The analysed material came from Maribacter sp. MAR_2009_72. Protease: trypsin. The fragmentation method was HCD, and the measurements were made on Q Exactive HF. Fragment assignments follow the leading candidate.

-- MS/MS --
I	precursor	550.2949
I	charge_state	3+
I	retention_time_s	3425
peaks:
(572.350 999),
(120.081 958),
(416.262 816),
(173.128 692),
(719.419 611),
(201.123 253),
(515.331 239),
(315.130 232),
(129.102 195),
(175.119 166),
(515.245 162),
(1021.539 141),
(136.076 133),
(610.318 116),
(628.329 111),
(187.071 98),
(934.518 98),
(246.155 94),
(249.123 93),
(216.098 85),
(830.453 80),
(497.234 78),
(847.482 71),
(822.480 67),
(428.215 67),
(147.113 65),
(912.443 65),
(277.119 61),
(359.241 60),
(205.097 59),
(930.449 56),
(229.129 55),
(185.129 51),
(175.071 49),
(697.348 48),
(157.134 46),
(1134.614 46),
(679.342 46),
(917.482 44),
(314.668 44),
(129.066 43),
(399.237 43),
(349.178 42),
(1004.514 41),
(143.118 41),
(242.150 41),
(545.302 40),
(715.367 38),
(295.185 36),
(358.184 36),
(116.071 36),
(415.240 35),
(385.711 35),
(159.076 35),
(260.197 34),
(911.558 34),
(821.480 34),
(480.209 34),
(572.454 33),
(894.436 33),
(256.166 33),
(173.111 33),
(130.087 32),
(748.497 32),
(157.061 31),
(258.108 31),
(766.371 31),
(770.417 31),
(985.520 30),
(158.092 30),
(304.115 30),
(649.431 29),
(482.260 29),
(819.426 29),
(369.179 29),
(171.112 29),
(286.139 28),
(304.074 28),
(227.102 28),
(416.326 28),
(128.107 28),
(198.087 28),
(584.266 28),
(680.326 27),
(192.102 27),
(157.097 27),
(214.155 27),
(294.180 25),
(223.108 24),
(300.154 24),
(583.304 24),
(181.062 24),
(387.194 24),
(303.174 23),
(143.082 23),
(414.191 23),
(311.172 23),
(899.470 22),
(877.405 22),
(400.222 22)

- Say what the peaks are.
  imm. F: 120.081
internal VG-CO: 129.102
internal GL-CO: 143.118
internal SS-H2O: 157.061
internal VG: 157.097
internal LA-CO: 157.134
y1-NH3: 158.092
internal GE-CO: 159.076
internal GL: 171.112
a2: 173.128
internal SS: 175.071
y1: 175.119
internal LA: 185.129
internal GE: 187.071
internal SQ-H2O: 198.087
b2: 201.123
internal FG: 205.097
internal QL-CO: 214.155
internal SQ: 216.098
y2-NH3: 229.129
internal QL: 242.150
y2: 246.155
internal EQ: 258.108
internal VGE: 286.139
internal GEQ: 315.130
y3: 359.241
b4-H2O: 369.179
b4: 387.194
y4-NH3: 399.237
y4: 416.262
internal GEQL: 428.215
b5-H2O: 497.234
b5: 515.245
y5: 515.331
y6: 572.350
b6-H2O: 610.318
b6: 628.329
b7-H2O: 697.348
b7: 715.367
y7: 719.419
y8-NH3: 830.453
y8: 847.482
b9-H2O: 912.443
y9-NH3: 917.482
b9: 930.449
y9: 934.518
y10-NH3: 1004.514
y10: 1021.539
y11: 1134.614

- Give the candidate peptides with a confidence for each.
  #1 TVGEQLSSQFGVGLAR (high)

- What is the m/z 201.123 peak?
  m/z: 201.123 | Ion: b2 | Description: the first 2 residues (TV), charge 1+